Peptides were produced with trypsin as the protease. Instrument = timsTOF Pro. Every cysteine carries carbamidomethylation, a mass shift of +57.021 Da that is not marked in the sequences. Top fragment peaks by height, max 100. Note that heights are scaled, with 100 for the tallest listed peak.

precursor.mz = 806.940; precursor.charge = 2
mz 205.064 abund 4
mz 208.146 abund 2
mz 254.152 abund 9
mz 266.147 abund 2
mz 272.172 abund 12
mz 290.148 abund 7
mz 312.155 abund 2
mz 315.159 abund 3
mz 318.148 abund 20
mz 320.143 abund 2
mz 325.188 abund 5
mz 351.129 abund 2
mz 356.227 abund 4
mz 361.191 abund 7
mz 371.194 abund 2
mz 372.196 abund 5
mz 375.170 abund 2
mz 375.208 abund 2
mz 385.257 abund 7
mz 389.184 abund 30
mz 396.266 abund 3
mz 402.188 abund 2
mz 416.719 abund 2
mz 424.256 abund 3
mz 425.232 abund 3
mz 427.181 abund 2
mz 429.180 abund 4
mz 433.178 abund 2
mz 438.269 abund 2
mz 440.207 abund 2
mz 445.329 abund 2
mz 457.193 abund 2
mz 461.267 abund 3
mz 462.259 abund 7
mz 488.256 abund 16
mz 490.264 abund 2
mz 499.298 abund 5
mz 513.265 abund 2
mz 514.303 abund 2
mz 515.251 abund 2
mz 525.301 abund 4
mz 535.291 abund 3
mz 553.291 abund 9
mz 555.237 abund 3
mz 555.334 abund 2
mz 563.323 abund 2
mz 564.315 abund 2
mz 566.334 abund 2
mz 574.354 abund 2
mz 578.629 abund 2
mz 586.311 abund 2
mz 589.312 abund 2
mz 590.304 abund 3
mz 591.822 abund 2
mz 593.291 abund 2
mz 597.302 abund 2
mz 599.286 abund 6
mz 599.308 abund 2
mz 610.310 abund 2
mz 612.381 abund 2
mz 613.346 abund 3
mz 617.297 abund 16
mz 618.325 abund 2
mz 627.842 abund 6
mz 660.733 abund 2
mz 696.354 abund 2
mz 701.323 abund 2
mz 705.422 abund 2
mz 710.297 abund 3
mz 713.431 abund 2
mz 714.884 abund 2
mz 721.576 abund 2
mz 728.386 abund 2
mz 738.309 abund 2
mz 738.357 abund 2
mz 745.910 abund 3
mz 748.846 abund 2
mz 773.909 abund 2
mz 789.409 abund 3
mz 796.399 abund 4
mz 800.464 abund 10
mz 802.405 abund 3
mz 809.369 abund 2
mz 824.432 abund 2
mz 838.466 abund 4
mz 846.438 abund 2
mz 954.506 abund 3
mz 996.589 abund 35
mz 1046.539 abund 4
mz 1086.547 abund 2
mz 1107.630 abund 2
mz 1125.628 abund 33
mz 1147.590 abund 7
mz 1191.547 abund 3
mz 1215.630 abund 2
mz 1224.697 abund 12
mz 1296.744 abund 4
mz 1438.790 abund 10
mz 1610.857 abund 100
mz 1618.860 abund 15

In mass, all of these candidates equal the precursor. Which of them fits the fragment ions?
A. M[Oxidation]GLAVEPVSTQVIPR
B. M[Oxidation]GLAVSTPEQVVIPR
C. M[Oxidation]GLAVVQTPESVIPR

The answer is A. b and y ions matched to peaks: 14 for A, 9 for B and 9 for C.

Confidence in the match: 99%
Ion assignments: 996.59 y9; 1125.63 y10; 389.18 b4; 318.15 b3; 488.26 b5; 617.30 b6; 1224.70 y11; 272.17 y2; 800.46 y7; 254.15 b3-CH4SO; 385.26 y3; 361.19 a4; 599.29 b6-H2O; 325.19 b4-CH4SO; 205.06 b2; 424.26 b5-CH4SO; 612.38 y5; 563.32 y10++; 713.43 y6; 513.27 int(PVSTQ); 438.27 int(QVIP)